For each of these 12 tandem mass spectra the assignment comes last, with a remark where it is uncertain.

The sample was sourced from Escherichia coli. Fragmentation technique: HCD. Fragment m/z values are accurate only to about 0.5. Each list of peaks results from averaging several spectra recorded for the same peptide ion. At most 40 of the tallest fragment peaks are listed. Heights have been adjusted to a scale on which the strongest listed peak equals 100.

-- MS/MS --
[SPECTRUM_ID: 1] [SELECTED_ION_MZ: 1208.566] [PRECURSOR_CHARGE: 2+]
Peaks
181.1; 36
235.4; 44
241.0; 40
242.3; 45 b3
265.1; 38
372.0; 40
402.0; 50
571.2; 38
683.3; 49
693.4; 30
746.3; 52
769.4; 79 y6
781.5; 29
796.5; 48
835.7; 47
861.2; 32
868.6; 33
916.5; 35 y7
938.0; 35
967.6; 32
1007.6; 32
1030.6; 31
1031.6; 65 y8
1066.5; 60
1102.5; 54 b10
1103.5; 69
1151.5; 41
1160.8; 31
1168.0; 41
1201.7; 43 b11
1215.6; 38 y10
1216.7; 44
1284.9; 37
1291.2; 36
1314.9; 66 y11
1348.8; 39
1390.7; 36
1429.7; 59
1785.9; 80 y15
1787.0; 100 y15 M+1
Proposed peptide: AGLQFNPMENVALDFSYEQSR (90%)
Theoretical neutral mass: 2415.1165 Da; Source protein: Outer membrane protein X (ompX, P0A917); Organism: Escherichia coli; Stretches of unproven order: A1-L3, Q4-N6, P7-N10, A12-L13, S16-R21

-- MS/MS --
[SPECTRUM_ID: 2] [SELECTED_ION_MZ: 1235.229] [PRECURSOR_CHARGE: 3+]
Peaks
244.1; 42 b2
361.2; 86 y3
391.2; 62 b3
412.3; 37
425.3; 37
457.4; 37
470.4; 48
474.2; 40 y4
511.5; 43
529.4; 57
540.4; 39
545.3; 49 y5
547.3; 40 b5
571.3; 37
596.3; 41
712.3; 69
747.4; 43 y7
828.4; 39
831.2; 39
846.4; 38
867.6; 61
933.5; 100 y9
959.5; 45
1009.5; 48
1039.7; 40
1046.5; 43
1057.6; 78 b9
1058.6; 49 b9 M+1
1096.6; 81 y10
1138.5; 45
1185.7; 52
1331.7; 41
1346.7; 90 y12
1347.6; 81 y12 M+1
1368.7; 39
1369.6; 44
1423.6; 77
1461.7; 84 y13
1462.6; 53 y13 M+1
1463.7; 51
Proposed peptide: DQM(+15.99)VGPWQVPVAN(+0.98)C(+57.02)AVTTASLDSYYGEAMAIGER (90%)
Theoretical neutral mass: 3702.6640 Da; Source protein: Phosphoribosylformylglycinamidine synthase (purL, P15254); Organism: Escherichia coli; Stretches of unproven order: D1-Q2, V4-G5, P6-V9, P10-L21, S23-Y24, G26-E27, A28-M29, G32-R34

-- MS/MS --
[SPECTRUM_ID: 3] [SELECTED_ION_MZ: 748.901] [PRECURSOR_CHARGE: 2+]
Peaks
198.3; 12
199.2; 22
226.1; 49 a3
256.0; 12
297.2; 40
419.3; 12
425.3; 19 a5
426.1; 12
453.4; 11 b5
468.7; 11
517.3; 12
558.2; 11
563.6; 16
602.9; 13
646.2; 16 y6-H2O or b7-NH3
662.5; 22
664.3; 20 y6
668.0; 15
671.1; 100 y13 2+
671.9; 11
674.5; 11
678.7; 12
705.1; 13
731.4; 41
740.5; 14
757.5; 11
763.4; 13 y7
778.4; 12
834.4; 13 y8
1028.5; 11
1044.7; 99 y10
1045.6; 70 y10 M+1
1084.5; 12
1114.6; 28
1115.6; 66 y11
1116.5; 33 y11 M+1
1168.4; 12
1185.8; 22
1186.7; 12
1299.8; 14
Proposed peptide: GVPQAPLAVTGETEK (99%)
Theoretical neutral mass: 1495.7882 Da; Source protein: DNA gyrase subunit B (gyrB, P0AES6); Organism: Escherichia coli; Stretches of unproven order: G1-V2, P3-Q4, P6-L7, T10-K15

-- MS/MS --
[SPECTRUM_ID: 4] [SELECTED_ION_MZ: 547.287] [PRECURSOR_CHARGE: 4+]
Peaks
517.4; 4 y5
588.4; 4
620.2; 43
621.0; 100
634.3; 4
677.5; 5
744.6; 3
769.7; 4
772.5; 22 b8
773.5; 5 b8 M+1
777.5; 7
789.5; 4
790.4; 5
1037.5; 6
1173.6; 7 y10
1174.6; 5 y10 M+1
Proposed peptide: KAMIEAGAAAVHFEDQLASVK (60%) or something else (40%)

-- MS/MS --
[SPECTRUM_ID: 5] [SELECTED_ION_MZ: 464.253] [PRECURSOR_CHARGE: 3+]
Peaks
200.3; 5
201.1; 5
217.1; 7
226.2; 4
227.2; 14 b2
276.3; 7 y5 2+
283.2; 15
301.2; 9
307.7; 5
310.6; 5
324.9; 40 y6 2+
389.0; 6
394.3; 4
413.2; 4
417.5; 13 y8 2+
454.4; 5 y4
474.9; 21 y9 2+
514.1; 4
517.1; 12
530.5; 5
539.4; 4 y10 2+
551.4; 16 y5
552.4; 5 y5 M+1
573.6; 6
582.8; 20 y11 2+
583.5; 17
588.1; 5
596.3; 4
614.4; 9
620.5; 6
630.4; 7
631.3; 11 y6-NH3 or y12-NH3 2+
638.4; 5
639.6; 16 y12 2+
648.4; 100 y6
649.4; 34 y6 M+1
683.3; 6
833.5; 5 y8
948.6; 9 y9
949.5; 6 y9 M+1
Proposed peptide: ILSEN(+0.98)GKPPAAHR (99%)
Theoretical neutral mass: 1389.7365 Da; Source protein: Multicopper oxidase CueO (cueO, P36649); Organism: Escherichia coli; Stretches of unproven order: G6-K7, A10-R13

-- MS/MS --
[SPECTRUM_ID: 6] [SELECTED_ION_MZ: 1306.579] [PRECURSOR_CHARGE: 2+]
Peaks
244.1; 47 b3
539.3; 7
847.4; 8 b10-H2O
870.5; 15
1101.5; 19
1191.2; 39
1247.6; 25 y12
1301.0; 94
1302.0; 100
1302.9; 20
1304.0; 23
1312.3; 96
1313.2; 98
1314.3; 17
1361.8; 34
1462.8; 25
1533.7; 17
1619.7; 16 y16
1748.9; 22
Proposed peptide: GADMGASFGAGASATLFGSSGSGNFMTR (60%) or something else (40%)

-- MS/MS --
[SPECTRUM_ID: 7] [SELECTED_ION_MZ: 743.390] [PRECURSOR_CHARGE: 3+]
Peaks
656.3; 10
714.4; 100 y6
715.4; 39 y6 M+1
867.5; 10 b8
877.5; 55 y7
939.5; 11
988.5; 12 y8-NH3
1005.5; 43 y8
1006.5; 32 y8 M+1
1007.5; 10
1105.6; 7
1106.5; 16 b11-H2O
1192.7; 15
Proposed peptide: LIEQGNPDAVSVQYPLSELR (60%) or something else (40%)

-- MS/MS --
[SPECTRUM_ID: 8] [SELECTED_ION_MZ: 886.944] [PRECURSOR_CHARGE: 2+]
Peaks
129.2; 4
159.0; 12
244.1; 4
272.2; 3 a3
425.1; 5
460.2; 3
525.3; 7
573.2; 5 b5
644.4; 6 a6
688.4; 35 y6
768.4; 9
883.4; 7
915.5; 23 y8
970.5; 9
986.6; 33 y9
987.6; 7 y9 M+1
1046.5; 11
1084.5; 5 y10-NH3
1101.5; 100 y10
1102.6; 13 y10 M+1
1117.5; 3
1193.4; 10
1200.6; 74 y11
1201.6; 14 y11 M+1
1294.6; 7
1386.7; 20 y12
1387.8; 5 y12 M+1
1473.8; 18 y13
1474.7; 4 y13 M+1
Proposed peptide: GEISWVDANLGVDEIR (90%)
Theoretical neutral mass: 1771.8741 Da; Source protein: UPF0053 inner membrane protein YoaE (yoaE, P0AEC0); Organism: Escherichia coli; Stretches of unproven order: G1-I3, N9-L10, G11-R16

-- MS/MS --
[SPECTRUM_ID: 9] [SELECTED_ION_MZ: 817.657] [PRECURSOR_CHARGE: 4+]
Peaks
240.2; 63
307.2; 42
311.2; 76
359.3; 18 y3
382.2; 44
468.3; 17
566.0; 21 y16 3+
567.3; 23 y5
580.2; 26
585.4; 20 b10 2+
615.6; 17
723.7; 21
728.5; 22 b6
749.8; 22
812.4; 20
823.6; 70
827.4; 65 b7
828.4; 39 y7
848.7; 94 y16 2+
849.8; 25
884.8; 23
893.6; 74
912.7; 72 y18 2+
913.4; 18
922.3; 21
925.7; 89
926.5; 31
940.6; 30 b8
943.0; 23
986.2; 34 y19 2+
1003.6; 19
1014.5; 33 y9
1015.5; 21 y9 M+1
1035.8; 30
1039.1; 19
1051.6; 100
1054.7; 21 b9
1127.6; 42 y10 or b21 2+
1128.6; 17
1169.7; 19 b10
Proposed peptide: EREELAVINDQFGAPTGAELLADC(+57.02)TAHAIR (99%)
Theoretical neutral mass: 3266.5990 Da; Source protein: dTDP-4-dehydrorhamnose reductase (rfbD, P37760); Organism: Escherichia coli; Stretches of unproven order: E1-A6, G13-A14, P15-L21, A22-D23, C24-T25, A26-H27, A28-R30

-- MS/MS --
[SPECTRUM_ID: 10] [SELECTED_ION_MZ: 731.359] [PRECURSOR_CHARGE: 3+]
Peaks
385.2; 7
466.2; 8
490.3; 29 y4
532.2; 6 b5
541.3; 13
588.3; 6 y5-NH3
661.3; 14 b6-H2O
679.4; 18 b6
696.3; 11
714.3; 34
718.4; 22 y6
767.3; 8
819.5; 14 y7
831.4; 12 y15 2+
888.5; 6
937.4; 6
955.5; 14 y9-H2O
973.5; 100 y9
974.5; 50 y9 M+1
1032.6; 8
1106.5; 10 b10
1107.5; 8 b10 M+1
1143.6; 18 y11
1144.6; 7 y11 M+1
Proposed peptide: LTEMGFPC(+57.02)IGLPGTIDN(+0.98)DIK (90%)
Theoretical neutral mass: 2191.0541 Da; Source protein: ATP-dependent 6-phosphofructokinase isozyme 1 (pfkA, P0A796); Organism: Escherichia coli; Stretches of unproven order: L1-G5, P7-I9, P12-G13, I15-D16, N17-K20

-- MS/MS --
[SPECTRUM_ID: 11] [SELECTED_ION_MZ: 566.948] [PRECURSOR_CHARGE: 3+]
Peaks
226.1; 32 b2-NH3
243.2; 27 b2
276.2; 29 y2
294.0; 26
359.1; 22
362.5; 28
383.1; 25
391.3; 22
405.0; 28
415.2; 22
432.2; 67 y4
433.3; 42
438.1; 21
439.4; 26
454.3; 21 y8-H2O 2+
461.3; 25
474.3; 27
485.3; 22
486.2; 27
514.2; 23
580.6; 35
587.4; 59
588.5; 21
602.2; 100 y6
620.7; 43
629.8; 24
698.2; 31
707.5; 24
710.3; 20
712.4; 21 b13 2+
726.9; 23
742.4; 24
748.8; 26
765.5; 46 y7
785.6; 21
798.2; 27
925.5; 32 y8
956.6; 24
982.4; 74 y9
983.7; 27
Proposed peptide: NQILTM(+15.99)GC(+57.02)YGIGVTR (99%)
Theoretical neutral mass: 1697.8229 Da; Source protein: Proline--tRNA ligase (proS, P16659); Organism: Escherichia coli; Stretches of unproven order: N1-Q2, I3-M6, G10-I11, G12-V13, T14-R15

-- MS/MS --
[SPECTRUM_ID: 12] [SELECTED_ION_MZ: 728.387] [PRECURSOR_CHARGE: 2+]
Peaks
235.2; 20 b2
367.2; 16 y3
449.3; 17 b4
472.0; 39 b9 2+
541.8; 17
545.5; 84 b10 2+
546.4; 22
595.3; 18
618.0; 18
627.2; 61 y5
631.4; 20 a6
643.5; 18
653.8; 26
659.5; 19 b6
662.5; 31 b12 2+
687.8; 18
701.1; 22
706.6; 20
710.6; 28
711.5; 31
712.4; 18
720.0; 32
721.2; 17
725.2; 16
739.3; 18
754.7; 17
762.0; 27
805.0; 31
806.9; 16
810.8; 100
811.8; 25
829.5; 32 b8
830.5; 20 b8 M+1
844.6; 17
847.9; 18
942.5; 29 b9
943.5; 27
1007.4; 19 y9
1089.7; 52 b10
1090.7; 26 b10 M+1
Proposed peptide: HPTIPIGLLM(+15.99)YAN (99%)
Theoretical neutral mass: 1454.7592 Da; Source protein: Tryptophan synthase alpha chain (trpA, P0A877); Organism: Escherichia coli; Stretches of unproven order: H1-P2, T3-I4, P5-I6, G7-L8, Y11-A12